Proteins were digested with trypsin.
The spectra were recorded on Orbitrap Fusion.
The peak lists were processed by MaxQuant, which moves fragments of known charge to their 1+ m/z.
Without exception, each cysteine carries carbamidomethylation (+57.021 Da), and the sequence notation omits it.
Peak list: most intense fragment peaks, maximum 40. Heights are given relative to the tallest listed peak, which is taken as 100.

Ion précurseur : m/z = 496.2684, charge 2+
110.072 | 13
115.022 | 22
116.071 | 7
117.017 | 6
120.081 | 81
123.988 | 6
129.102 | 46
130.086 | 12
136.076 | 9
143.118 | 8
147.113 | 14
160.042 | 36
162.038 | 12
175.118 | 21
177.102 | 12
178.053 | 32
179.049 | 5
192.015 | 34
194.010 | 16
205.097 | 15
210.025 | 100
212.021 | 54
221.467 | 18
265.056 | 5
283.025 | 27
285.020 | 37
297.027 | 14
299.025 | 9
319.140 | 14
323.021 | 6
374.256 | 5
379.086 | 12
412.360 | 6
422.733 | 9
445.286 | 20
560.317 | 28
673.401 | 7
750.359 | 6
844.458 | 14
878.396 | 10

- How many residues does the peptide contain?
  Residue count: 9.

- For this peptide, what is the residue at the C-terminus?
  Arginine, written R.

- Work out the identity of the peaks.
  175.118 -> y1 +R, 374.256 -> y3 +AK, 445.286 -> y4 +A, 560.317 -> y5 +D, 673.401 -> y6 +L, 844.458 -> y8 +GN, 422.733 -> y8 2+, 205.097 -> b2 +FG, 319.140 -> b3 +N, 177.102 -> a2, 120.081 -> imm. F

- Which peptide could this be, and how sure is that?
  FGNLDAAKR
ID confidence: very high
Close rivals: none in contention

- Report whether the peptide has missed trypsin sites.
  The count is 1, after K8.

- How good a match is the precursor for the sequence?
  Error in ppm: -2.4 (calculated m/z 496.2696).